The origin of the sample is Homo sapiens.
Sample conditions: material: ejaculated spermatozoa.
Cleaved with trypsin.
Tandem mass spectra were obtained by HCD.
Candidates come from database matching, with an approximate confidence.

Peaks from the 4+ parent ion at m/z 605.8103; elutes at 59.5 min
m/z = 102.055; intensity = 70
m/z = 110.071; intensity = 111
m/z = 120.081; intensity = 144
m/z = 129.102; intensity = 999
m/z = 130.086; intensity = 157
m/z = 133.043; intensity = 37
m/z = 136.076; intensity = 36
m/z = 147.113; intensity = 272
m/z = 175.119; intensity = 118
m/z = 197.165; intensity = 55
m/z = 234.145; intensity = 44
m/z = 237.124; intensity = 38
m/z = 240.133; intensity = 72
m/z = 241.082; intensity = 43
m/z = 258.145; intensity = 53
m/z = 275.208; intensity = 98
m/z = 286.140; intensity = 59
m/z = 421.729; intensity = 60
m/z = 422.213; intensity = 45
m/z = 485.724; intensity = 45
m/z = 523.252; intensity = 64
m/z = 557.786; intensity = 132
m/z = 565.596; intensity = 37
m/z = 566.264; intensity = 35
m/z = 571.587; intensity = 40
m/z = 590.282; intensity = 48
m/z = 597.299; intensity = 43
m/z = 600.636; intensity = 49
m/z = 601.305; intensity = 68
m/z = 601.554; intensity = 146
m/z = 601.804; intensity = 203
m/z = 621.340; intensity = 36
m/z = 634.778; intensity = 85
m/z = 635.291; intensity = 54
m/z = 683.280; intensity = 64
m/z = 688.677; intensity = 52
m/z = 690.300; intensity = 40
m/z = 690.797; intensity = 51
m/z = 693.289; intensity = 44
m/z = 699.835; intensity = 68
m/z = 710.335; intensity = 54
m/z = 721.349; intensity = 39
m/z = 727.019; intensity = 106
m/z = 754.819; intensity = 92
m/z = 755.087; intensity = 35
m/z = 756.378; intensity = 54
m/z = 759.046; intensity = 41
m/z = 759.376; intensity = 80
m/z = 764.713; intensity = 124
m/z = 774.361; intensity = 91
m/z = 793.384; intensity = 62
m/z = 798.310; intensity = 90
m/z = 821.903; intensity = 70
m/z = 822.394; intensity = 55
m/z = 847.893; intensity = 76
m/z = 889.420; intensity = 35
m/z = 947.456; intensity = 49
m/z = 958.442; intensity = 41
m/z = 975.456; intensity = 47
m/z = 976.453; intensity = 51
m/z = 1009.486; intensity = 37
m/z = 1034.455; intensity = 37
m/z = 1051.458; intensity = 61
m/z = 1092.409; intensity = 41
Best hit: KLDGLAKEEEKKEEMEEEKK - high, 99%
Mods: none
Elemental formula: C102H174N26O39S
Theoretical neutral mass: 2419.2152 Da
Intensity explained: 53%
Neutral mass: 2419.212 Da
Assigned peaks: 102.055 = Imm-E | 129.102 = y1-H2O | 130.086 = y1-NH3 | 147.113 = y1 | 258.145 = y4-H2O++ | 275.208 = y2 | 286.140 = internal-LDG | 565.596 = y13+++ | 590.282 = y9++ | 601.305 = p-H2O++++ | 601.554 = p-NH3++++ | 601.804 = p-NH3++++ isotope | 621.340 = b11++ | 688.677 = y17+++ | 710.335 = y11-NH3++ | 727.019 = y18+++ | 764.713 = y19+++ | 774.361 = y12-H2O++ | 847.893 = y13++ | 947.456 = y15++ | 1051.458 = y8